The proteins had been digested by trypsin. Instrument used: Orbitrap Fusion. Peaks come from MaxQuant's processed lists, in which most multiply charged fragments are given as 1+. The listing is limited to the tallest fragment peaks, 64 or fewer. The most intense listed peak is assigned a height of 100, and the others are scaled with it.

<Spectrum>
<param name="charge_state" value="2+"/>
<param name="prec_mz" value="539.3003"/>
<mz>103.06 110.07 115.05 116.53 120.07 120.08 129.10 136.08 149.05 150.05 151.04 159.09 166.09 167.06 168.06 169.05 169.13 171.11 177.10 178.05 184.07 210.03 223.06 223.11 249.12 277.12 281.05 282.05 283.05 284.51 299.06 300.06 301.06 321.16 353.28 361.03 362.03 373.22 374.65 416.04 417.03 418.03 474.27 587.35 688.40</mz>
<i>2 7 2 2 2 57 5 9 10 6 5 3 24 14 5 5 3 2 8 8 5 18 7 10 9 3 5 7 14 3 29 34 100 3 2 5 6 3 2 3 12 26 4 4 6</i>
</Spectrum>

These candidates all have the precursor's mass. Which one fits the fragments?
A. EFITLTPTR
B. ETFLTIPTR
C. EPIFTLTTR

Selected: A, EFITLTPTR. Count the b and y ions that match: 5 for A, 2 for B and 0 for C.

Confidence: 99%
Fragment annotation:
- 373.22: y3
- 474.27: y4
- 587.35: y5
- 688.40: y6
- 277.12: b2
- 249.12: a2
- 120.08: immonium F